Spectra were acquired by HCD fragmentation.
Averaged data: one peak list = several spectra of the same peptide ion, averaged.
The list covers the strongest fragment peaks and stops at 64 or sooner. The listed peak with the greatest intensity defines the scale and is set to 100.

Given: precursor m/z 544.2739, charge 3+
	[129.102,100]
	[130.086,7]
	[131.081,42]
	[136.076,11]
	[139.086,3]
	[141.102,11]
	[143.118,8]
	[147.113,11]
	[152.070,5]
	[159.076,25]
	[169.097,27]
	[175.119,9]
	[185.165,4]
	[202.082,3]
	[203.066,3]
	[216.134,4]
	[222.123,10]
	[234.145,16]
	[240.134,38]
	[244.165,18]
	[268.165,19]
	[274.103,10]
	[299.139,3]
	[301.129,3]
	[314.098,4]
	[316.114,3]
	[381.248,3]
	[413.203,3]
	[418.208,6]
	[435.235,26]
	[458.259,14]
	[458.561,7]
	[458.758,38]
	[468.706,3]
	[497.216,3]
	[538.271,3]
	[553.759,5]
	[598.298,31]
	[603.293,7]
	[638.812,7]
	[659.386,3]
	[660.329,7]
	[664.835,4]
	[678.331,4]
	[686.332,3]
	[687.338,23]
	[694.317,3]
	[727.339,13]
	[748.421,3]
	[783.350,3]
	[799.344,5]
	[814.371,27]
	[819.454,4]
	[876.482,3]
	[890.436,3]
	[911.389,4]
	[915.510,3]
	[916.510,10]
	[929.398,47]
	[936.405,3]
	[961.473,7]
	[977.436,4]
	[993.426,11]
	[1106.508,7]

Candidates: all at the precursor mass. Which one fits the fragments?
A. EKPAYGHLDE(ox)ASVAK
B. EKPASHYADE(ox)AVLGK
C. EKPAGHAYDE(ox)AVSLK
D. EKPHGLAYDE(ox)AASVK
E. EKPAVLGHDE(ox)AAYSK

E: EKPAVLGHDE(ox)AAYSK. Ion matches (b and y): 5 for A, 5 for B, 5 for C, 3 for D and 12 for E.

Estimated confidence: very high
Peaks accounted for: 147.113 y1; 234.145 y2; 799.344 y7; 936.405 y8; 468.706 y8^2; 993.426 y9; 497.216 y9^2; 1106.508 y10; 553.759 y10^2; 603.293 y11^2; 638.812 y12^2; 687.338 y13^2; 458.561 y13^3; 129.102 y1-H2O; 130.086 y1-NH3; 216.134 y2-H2O; 678.331 y13-H2O^2; 240.134 b2-H2O; 169.097 b3-H2O^2; 538.271 parent-H2O^3; 268.165 int. PAV; 381.248 int. PAVL; 136.076 Imm-Y